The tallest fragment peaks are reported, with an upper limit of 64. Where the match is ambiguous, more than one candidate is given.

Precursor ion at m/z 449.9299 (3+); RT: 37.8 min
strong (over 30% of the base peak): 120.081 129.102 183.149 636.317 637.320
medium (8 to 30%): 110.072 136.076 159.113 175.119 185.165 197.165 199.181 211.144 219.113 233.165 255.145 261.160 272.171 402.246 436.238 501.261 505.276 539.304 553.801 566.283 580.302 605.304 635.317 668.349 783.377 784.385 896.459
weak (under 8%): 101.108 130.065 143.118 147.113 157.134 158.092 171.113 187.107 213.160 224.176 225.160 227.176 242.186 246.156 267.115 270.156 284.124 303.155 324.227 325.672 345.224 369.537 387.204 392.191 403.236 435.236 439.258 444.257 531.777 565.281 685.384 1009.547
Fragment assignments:
101.108,a1
110.072,imm H
158.092,y1-NH3
175.119,y1
224.176,b2-H2O
225.160,b2-NH3
242.186,b2
246.156,y2
270.156,y5^2+
324.227,internal-LPL
325.672,y6-H2O^2+
345.224,y3
369.537,y10^3+
392.191,y7^2+
402.246,y4
439.258,internal-PLLD
444.257,prec-NH3^3+
505.276,y9^2+
539.304,y5
553.801,y10^2+
668.349,y6
783.377,y7
896.459,y8
1009.547,y9
Possible identities:
#1 KLPLLDEHGVAR - firm
Modified residues: none
Molecular formula: C60H102N18O17
Monoisotopic mass: 1346.7670 Da
Explained intensity: 27%
Bond coverage: 10 of 11
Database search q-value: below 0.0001
Source protein: histidine kinase (MXAN_0733, Q1DEC4)
Location: 241-252
Taxon: Myxococcus xanthus
Neutral mass: 1346.768 Da

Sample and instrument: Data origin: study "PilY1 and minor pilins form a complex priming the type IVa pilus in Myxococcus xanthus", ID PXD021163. Origin (species): Myxococcus xanthus DK 1622. The protein sample was treated with trypsin for digestion. MS used: Q Exactive.